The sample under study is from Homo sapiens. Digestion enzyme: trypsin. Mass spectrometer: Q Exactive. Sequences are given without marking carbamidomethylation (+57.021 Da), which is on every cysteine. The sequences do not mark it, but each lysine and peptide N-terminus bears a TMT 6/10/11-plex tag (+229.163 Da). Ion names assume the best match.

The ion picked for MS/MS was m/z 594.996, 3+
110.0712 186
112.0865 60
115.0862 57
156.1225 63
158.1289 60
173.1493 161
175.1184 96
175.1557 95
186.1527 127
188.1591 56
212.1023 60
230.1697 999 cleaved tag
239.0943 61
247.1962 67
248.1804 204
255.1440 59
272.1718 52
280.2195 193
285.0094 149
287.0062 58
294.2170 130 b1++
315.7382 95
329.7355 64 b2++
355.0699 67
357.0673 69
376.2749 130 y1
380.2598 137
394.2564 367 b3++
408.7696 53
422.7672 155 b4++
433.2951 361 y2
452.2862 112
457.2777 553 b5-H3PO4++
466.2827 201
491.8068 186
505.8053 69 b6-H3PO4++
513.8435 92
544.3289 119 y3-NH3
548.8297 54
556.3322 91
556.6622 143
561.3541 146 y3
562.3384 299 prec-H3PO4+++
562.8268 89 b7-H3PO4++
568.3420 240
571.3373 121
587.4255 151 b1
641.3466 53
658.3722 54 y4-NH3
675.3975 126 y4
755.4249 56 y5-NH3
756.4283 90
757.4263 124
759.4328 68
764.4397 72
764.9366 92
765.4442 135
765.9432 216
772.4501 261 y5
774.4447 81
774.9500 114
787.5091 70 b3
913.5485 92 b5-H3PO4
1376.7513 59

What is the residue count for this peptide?
Number of residues: 10.

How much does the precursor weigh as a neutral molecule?
From (m/z − 1.00728) × 3 we get 1781.966 Da.

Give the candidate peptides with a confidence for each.
KAEGS[+79.9663]PNQGK
Confidence: 99%

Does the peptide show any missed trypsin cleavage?
1, namely after K1.

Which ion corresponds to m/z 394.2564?
The peak at m/z 394.2564 comes from b3++, that is, the first 3 residues (KAE), charge 2+.